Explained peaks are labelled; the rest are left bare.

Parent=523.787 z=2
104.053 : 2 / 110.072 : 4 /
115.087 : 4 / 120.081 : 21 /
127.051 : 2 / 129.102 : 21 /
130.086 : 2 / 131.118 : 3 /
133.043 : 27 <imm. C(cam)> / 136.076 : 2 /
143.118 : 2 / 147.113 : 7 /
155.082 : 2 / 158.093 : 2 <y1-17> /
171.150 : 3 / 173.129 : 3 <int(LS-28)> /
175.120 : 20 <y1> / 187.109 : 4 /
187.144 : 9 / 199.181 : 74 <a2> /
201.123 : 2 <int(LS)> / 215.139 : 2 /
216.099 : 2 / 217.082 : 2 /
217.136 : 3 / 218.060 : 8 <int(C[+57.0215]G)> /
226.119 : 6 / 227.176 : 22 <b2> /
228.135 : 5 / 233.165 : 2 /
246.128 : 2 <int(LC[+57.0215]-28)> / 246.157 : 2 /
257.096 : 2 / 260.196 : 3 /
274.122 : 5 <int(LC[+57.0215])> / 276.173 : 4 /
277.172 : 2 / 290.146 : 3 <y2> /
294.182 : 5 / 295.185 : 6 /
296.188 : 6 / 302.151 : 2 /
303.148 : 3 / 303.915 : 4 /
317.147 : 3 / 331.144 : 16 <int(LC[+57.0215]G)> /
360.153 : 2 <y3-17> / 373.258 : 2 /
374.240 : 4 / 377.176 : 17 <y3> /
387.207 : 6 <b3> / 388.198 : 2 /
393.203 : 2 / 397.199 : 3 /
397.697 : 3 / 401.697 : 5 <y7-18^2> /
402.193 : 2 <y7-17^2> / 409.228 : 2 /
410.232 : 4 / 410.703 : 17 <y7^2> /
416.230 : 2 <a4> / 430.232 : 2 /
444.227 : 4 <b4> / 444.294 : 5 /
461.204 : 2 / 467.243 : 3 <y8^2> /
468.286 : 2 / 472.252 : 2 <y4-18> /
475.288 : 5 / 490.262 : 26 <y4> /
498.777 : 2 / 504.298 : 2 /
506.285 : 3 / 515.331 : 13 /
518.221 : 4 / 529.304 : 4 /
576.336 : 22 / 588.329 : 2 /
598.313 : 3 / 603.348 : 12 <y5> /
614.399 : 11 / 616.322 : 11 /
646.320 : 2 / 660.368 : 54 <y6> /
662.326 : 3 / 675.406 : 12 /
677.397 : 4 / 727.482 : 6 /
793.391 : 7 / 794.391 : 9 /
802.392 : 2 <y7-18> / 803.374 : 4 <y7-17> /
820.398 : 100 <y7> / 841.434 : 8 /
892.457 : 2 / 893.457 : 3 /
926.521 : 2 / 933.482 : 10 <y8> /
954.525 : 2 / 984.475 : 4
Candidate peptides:
* LLC[+57.0215]GLLSDR (0.99)
Modified residues: carbamidomethylation on C3 | Chemical formula: C44H79N13O14S | Calculated mass: 1045.5590 Da | Share of listed intensity explained: 58% | Backbone bonds with an ion: 8 of 8 | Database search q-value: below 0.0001 | Observed mass: 1045.559 Da | Order not shown by the fragments: none
Further peaks fit a co-eluting peptide: FKGPFTDVVTTNLK, charge 3, m/z 522.96; its peaks: y1 147.113, y2 260.196, b2 276.173, y3 374.240, y4 475.288, y5 576.336, y6 675.406, b7 793.391, b8 892.457

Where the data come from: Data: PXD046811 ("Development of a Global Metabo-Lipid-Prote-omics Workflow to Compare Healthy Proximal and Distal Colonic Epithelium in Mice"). The analysed material came from Mus musculus. The sample: genotype: wild type; health: healthy. For digestion, trypsin was used. Acquired on Q Exactive HF-X with HCD.